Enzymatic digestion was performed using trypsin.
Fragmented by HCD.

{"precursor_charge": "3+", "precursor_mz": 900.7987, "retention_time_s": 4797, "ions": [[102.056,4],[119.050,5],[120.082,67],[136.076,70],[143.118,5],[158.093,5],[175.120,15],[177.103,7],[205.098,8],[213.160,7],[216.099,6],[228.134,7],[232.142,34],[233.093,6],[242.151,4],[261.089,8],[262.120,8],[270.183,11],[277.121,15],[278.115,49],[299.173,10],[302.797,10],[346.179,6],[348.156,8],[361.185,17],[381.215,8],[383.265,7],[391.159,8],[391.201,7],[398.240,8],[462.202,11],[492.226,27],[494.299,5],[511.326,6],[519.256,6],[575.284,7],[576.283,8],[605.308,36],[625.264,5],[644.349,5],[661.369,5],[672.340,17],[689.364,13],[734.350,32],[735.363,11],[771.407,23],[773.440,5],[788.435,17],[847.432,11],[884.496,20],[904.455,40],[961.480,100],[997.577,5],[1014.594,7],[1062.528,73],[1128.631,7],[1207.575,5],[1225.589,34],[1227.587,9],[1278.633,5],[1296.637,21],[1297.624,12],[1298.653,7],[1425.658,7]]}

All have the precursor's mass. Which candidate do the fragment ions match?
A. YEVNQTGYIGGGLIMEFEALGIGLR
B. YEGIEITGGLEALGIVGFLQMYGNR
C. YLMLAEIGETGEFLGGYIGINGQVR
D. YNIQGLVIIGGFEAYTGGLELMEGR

Best fit: D
Matches among the b and y ions: 2 for A, 2 for B, 1 for C and 21 for D.

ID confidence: 99%
Fragment assignments: {"102.056": "imm. E", "120.082": "imm. F", "136.076": "imm. Y", "158.093": "y1-NH3", "175.120": "y1", "177.103": "int GF-CO", "205.098": "int GF", "213.160": "int LV", "216.099": "int TGG", "228.134": "int NI", "232.142": "y2", "242.151": "int IQ", "261.089": "b2-NH3", "262.120": "int GGF", "270.183": "int GLV", "277.121": "int FE", "278.115": "b2", "299.173": "int IQG", "348.156": "int FEA", "361.185": "y3", "383.265": "int GLVI", "391.159": "int GGFE", "391.201": "b3", "398.240": "int QGLV", "492.226": "y4", "519.256": "b4", "576.283": "b5", "605.308": "y5", "661.369": "a6", "672.340": "b6-NH3", "689.364": "b6", "734.350": "y6", "771.407": "b7-NH3", "788.435": "b7", "847.432": "y7", "884.496": "b8-NH3", "904.455": "y8", "961.480": "y9", "997.577": "b9-NH3", "1014.594": "b9", "1062.528": "y10", "1128.631": "b11", "1207.575": "y11-H2O", "1225.589": "y11", "1278.633": "y12-H2O", "1296.637": "y12", "1425.658": "y13"}